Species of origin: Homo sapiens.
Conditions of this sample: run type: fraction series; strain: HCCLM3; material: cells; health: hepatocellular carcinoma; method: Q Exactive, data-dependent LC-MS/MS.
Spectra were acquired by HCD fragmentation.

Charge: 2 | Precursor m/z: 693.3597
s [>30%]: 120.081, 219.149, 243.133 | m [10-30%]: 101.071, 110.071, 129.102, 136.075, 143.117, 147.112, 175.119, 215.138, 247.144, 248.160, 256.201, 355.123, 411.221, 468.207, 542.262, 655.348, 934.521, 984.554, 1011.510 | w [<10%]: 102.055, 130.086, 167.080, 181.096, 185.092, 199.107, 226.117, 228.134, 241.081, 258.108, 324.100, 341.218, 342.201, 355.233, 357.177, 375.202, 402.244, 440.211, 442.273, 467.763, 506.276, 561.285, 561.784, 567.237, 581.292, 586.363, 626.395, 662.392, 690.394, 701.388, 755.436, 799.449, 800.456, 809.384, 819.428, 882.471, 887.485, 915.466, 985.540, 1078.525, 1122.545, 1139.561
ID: FVQENLLMYTK
Chance of being right: 99%
Modifications: none; Chemical formula: C64H100N14O18S; Bonds covered: 8 of 10; Source protein: Sphingomyelin phosphodiesterase 4 (SMPD4, Q9NXE4); Location: 472-482; Species: Homo sapiens
Assignments:
120.081	imm(F)
219.149	a2+
136.075	imm(Y)
101.071	imm(Q)
248.160	y2+
542.262	y4+
411.221	y3+
129.102	y1-H2O+
655.348	y5+
147.112	y1+
247.144	b2+
1011.510	y8+
102.055	imm(E)
130.086	y1-NH3+
561.784	y9-NH3++
561.285	y9-H2O++
228.134	VQ internal
1139.561	y9+
1122.545	y9-NH3+
882.471	y7+
375.202	b3+
357.177	VQE internal
341.218	NLL internal
258.108	QE internal